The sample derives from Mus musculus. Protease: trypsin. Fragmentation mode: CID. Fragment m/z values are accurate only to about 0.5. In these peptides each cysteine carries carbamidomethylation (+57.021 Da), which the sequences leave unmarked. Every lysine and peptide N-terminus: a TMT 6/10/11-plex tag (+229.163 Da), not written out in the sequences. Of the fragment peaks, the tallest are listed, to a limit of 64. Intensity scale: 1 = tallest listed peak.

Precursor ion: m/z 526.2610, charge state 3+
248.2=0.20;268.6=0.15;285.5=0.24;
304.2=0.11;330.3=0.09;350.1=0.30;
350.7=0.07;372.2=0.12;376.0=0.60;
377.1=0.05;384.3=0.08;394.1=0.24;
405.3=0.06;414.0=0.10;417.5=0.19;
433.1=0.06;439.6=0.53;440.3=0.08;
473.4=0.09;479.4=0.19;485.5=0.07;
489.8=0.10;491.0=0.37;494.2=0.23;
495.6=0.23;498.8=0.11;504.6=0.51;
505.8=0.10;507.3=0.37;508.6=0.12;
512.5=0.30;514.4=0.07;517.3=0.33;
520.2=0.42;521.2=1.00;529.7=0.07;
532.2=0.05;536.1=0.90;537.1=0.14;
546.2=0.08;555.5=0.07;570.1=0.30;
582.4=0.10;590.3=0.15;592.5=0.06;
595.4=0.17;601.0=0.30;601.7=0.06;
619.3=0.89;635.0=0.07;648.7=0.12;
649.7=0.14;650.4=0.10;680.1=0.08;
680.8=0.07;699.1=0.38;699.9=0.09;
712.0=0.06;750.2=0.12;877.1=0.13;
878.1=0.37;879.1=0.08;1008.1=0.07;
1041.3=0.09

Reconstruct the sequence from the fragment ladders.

The precursor ion at m/z 526.2610 carries charge 3+, so its neutral mass is 1575.761 Da.

y series (read from the C-terminus; start 19.018, water plus a proton):
y1 376.0: +357.0 = K(+229.16)
y2 536.1: +160.1 = C(+57.02)
y3 699.1: +163.0 = Y
From the last y ion up to MH+: 877.7 = a gap (residues unknown)

b ions read from the N-terminal end; the starting point is a proton (1.007):
b 590.3: +589.3 = a gap (residues unknown)
b 750.2: +159.9 = C(+57.02)
b 878.1: +127.9 = Q
b 1041.3: +163.2 = Y
Step from the last b ion to MH+ less water: 517.5 = a gap, perhaps C(+57.02) + K(+229.16)

From these steps alone: [589.3]CQYCK.

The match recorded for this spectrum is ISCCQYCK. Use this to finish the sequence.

The gap of 589.3 is [+229.1629]-ISC[+57.0215], calculated 589.310.
Its calculated mass is 1575.761 Da, and the precursor gives 1575.761.

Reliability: high, 99%
Assignments: 268.6: y2²⁺; 350.1: y3²⁺; 376.0: y1; 377.1: y1 isotope; 414.0: y4²⁺; 439.6: b5²⁺; 494.2: y5²⁺; 520.2: p-H2O³⁺; 521.2: b6²⁺; 536.1: y2; 537.1: y2 isotope; 590.3: b3; 601.0: b7²⁺; 699.1: y3; 699.9: y3 isotope; 750.2: b4; 878.1: b5; 879.1: b5 isotope; 1041.3: b6